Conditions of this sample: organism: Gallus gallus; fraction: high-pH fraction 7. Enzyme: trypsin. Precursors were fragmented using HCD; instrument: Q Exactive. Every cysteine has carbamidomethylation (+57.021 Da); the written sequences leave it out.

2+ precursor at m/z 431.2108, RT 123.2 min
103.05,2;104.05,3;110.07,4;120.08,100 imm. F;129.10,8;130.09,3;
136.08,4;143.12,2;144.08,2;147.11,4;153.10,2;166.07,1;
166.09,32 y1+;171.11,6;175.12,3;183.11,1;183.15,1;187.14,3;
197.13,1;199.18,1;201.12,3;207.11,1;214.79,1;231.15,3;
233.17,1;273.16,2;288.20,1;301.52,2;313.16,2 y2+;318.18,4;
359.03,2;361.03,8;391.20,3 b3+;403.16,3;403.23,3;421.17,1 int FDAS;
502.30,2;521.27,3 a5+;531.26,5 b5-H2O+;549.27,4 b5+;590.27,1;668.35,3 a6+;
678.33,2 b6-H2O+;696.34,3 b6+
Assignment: KFDASFF (0.70)
Precursor neutral mass: 860.407 Da